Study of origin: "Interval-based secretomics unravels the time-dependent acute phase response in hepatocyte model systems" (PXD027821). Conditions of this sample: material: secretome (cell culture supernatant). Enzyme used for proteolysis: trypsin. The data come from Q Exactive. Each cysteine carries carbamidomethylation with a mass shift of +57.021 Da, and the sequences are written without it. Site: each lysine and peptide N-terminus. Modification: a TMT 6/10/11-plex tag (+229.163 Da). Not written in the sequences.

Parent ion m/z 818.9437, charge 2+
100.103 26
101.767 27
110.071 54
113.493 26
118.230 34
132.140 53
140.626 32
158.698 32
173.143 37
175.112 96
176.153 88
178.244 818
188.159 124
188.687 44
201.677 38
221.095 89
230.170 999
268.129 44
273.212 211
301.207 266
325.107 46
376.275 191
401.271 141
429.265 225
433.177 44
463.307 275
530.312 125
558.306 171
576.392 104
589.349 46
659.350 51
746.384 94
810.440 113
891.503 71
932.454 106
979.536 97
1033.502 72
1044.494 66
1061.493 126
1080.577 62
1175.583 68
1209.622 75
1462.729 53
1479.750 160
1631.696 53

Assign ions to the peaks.
230.170 whole tag, 273.212 a(1), 301.207 b(1), 376.275 y(1), 401.271 a(2), 429.265 b(2), 463.307 y(2), 530.312 a(3), 558.306 b(3), 576.392 y(3), 659.350 b(4), 746.384 b(5), 891.503 y(6), 932.454 b(7), 1033.502 a(8), 1061.493 b(8)

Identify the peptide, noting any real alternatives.
AQETSGEEISK
P(correct): 0.99

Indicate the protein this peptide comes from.
Insulin-like growth factor-binding protein 1 (IGFBP1, P08833), residues 190 to 200.

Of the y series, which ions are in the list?
y1, y2, y3 and y6.